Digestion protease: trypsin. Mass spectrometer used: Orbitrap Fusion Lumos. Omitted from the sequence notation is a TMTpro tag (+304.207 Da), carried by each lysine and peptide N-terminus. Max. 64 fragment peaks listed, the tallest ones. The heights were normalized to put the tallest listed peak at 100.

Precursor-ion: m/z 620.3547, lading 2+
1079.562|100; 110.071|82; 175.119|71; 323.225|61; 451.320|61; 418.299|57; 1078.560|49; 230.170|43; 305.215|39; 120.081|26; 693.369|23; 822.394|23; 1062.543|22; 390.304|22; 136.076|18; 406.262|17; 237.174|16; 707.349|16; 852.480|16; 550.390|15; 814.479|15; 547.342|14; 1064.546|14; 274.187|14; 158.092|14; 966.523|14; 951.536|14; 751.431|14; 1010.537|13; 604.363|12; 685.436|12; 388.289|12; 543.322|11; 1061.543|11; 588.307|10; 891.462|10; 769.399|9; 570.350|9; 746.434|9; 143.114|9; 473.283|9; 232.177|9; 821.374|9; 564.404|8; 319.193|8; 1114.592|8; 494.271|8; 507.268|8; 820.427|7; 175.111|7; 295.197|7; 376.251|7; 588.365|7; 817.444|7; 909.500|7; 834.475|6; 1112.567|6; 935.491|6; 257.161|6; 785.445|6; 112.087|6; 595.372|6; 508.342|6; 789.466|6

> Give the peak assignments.
y1 +R 175.119
y2 +V 274.187
y6 693.369
b1 +I 418.299
b2 +E 547.342
b3 +G 604.363
b4 +F 751.431
b5 +T 852.480
b6 +N 966.523
y1-NH3 158.092
y2-NH3 257.161
b5-H2O 834.475
a1 390.304
Imm-R-NH3 112.087
Imm-F 120.081
intact tag 305.215

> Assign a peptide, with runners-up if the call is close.
IEGFTNVR
Chance of being right: 99%

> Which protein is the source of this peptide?
PDZ domain-containing protein GIPC3 (Gipc3, Q8R5M0), residues 37 to 44.

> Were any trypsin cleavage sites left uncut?
No missed sites.

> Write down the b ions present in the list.
b1, b2, b3, b4, b5 and b6.

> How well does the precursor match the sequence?
Using the theoretical m/z of 620.3545, one obtains an error of +0.4 ppm.